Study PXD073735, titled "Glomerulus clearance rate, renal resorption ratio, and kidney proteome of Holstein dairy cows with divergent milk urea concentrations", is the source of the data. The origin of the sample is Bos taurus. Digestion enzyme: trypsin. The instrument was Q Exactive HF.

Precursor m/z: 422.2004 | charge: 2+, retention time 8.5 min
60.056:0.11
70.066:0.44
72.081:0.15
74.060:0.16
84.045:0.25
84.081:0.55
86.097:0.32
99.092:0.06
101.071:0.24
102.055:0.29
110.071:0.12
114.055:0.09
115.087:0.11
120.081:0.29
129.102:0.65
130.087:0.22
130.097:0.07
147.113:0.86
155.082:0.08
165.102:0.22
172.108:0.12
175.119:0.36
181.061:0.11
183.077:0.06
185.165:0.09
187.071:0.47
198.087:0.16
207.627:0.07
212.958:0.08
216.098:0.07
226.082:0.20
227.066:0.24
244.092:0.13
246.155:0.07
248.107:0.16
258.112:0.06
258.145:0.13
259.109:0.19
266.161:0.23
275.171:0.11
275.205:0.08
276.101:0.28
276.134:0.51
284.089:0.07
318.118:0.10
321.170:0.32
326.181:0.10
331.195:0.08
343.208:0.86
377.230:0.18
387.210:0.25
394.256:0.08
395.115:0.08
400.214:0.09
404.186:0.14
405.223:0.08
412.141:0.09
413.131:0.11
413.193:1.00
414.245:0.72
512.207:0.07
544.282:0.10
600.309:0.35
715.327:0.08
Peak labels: 175.119 (y1); 246.155 (y2); 343.208 (y3); 414.245 (y4); 207.627 (y4++); 600.309 (y6); 244.092 (b2); 326.181 (y3-NH3); 226.082 (b2-H2O); 227.066 (b2-NH3); 284.089 (b3-NH3); 412.141 (b4-H2O); 413.131 (b4-NH3); 101.071 (a1); 216.098 (a2); 413.193 (precursor-H2O++); 70.066 (imm. P); 84.045 (imm. E-H2O); 102.055 (imm. E)
What it could be:
- QDGEAPAR (very high)
Mods: none; Calculated monoisotopic mass: 842.3882 Da; Error: -2.4 ppm; Cleavages seen: 5 of 7; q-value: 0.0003; From protein: Formylglycine-generating enzyme (SUMF1, Q0P5L5); Position in protein: 110-117; Protein's organism: Bos taurus; Residues the ladder does not order: Q1-D2, G3-E4